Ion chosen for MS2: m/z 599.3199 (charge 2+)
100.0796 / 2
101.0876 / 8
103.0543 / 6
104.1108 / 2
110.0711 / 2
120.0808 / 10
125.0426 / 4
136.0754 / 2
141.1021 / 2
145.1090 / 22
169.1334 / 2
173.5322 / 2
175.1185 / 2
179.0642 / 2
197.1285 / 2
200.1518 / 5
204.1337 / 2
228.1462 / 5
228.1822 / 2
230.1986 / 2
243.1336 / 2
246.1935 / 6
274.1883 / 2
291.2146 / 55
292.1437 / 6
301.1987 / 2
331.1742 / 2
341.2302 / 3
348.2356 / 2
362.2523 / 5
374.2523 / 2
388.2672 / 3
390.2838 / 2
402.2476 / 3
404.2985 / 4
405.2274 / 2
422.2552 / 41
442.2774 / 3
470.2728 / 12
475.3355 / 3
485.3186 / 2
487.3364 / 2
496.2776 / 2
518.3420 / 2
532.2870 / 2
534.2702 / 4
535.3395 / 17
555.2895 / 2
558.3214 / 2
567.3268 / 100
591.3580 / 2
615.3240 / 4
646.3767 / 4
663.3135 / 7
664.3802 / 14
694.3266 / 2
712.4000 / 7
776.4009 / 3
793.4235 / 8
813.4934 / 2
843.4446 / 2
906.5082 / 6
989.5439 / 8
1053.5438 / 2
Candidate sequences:
1. (+144.10)-M(+15.99)LEEIMK(+144.10) - good
PTMs: an iTRAQ 4-plex tag on the N-terminus, oxidation on M1 and an iTRAQ 4-plex tag on K7 | Precursor error: -11.4 ppm | Share of listed intensity explained: 70% | Bonds covered: 6 of 6 | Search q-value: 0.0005 | Species: Homo sapiens | Measured neutral mass: 1196.625 Da | Residues whose order the peaks leave open: none
Assigned peaks:
| m/z | ion |
|---|---|
| 567.33 | precursor-CH4SO(2+) |
| 291.21 | y1 |
| 422.26 | y2 |
| 145.11 | tag ion |
| 535.34 | y3 |
| 664.38 | y4 |
| 470.27 | b3-CH4SO |
| 793.42 | y5 |
| 712.40 | b5-CH4SO |
| 663.31 | b4 |
| 906.51 | y6 |
| 292.14 | b1 |
| 534.27 | b3 |
| 646.38 | y4-H2O |
| 776.40 | b5 |
| 341.23 | b2-CH4SO |
| 274.19 | y1-NH3 |
| 405.23 | b2 |
| 843.44 | b6-CH4SO |

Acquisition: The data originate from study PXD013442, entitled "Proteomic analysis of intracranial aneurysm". The sample was prepared from Homo sapiens. Sample conditions: material: brain vessel tissue; groups in itraq mix: control and three intracranial aneurysm subgroups (pooled). Digestion protease: trypsin. For these measurements the instrument was LTQ Orbitrap and fragmentation was done by HCD.